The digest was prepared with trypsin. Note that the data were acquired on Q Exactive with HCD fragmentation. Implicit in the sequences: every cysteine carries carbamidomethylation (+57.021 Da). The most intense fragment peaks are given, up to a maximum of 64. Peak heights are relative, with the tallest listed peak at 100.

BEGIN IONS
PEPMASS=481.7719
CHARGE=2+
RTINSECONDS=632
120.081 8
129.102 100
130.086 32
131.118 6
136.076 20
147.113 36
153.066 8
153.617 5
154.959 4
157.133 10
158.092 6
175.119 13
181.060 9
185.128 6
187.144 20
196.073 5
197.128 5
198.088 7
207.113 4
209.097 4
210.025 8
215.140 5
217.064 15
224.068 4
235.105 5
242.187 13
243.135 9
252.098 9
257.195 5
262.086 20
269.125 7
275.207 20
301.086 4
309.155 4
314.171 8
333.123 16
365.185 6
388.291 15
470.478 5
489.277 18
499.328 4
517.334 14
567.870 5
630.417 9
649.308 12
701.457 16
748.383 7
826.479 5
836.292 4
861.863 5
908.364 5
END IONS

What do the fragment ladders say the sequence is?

The precursor appears at m/z 481.7719 with charge 2+; its neutral mass is 961.529 Da.

Reading the y ions from the C-terminus, with water plus a proton (19.018) as the start:
y1 147.113: +128.095 = K
y2 275.207: +128.094 = K
y3 388.291: +113.084 = L/I
y4 517.334: +129.043 = E
y5 630.417: +113.083 = L/I
y6 701.457: +71.040 = A
Gap between the last y ion and the whole peptide (MH+): 261.08 = a gap consistent with C(+57.02) + T, or M(+15.99) + N

b series from the N-terminal end, starting value H+ (1.007):
b2 262.086: +261.079 = a gap consistent with C(+57.02) + T, or M(+15.99) + N
b3 333.123: +71.037 = A

Sequence with mass gaps: [261.079 Da]ALELKK. Leu and Ile weigh the same, so both are written L.

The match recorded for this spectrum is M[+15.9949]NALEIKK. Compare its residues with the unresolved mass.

M[+15.9949]N weighs 261.078, for the gap of 261.079.
The whole peptide comes to 961.527 Da, against 961.529 measured.

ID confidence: 0.99
Peak identities: {"129.102": "y1-H2O", "130.086": "y1-NH3", "147.113": "y1", "198.088": "b2-CH4SO", "257.195": "y2-H2O", "262.086": "b2", "269.125": "b3-CH4SO", "275.207": "y2", "314.171": "ALE internal", "333.123": "b3", "388.291": "y3", "499.328": "y4-H2O", "517.334": "y4", "630.417": "y5", "701.457": "y6"}